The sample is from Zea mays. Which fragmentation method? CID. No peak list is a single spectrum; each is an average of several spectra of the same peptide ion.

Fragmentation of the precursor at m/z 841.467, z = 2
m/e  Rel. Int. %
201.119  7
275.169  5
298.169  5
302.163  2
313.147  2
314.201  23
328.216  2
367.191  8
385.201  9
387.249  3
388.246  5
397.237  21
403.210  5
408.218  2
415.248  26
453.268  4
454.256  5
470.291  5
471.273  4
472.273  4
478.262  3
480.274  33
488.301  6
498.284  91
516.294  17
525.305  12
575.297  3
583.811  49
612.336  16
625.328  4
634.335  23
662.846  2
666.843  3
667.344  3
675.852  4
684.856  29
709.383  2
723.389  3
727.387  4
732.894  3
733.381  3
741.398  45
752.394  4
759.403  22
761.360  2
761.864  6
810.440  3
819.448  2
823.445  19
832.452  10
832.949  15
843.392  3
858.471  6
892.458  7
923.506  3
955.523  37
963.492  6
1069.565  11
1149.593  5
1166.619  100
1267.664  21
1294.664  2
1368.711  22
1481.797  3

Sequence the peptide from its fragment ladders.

The precursor appears at m/z 841.467 with charge 2+; its neutral mass is 1680.919 Da.

y fragments, read from the C-terminus, starting with one water and one proton (19.018):
y 275.169: +256.151 = a gap that fits K + Q (order open)
y 388.246: +113.077 = L/I
y 525.305: +137.059 = H
y 612.336: +87.031 = S
y 759.403: +147.067 = F
y 858.471: +99.068 = V
y 955.523: +97.052 = P
y 1069.565: +114.042 = N
y 1166.619: +97.054 = P
y 1267.664: +101.045 = T
y 1368.711: +101.047 = T
y 1481.797: +113.086 = L/I
From the final y ion to the full peptide (MH+): 200.13 = a gap that fits L/I + S, or T + V (order open)

b series read N-terminus first; origin at a proton (1.007):
b2 201.119: +200.112 = a gap that fits L/I + S, or T + V (order open)
b3 314.201: +113.082 = L/I
b4 415.248: +101.047 = T
b5 516.294: +101.046 = T
b7 727.387: +211.093 = a gap that fits N + P (order open)
b9 923.506: +196.119 = a gap that fits P + V (order open)
b 1294.664: +371.158 = an open gap

Putting the steps together: [200.112]LTTPNPVFSHL[256.151]. This is not a full sequence. L is written for L/I.

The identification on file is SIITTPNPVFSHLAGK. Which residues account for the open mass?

SI accounts for the 200.112 gap (calc. 200.116).
AGK accounts for the 256.151 gap (calc. 256.154).
Its calculated mass is 1680.920 Da, and the precursor gives 1680.919.

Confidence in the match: 99%
Labelled peaks:
1166.619  y11
498.284  b5-H2O
583.811  y11²⁺
741.398  y14²⁺
955.523  y9
684.856  y13²⁺
415.248  b4
634.335  y12²⁺
314.201  b3
1368.711  y13
759.403  y7
1267.664  y12
397.237  b4-H2O
516.294  b5
612.336  y6
832.949  p-NH3²⁺
525.305  y5
1069.565  y10
832.452  p-H2O²⁺
201.119  b2
488.301  a5
858.471  y8
388.246  y4
275.169  y3
1149.593  y11-NH3
675.852  y13-H2O²⁺
625.328  y12-H2O²⁺
727.387  b7
387.249  a4
575.297  y11-NH3²⁺
732.894  y14-NH3²⁺
478.262  y9²⁺
1481.797  y14
923.506  b9
709.383  b7-H2O
408.218  PNPV internal
328.216  IIT internal
1294.664  b12
313.147  TPN internal